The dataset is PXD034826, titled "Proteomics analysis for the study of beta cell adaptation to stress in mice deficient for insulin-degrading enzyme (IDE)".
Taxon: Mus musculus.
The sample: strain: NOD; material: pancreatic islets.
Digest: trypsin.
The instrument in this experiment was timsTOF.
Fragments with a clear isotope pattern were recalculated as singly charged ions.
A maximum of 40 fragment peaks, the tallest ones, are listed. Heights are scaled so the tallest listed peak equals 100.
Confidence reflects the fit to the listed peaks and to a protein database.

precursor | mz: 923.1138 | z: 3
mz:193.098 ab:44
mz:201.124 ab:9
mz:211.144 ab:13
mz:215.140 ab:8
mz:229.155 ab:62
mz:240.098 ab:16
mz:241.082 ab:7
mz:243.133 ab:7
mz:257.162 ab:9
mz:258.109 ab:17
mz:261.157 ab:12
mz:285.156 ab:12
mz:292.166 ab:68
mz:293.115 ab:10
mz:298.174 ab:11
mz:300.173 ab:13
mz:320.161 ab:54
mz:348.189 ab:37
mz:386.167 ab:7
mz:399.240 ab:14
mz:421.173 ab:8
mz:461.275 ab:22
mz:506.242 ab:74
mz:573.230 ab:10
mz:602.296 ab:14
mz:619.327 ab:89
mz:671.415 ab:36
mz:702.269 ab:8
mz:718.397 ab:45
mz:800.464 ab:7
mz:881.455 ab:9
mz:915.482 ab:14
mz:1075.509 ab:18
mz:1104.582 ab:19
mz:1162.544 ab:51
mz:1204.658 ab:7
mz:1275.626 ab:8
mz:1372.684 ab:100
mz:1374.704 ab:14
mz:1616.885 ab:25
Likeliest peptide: [Carbamidomethyl]-YVWLVYEQEQPLSC[Carbamidomethyl]DEPILSNK (prob. 75%)
Precursor neutral mass: 2766.320 Da
Ions assigned: 1372.684 is y12, 619.327 is b4, 506.242 is b3, 292.166 is a2, 320.161 is b2, 1162.544 is y10, 718.397 is b5, 193.098 is a1, 348.189 is y3, 671.415 is y6, 461.275 is y4, 1075.509 is y9, 258.109 is internal EQ, 240.098 is internal EQ-18, 915.482 is y8, 399.240 is internal VWL, 211.144 is internal PL, 300.173 is internal WL, 261.157 is y2, 293.115 is internal YE, 881.455 is b6, 201.124 is internal LS, 1275.626 is y11, 421.173 is internal YEQ, 386.167 is internal QEQ, 800.464 is y7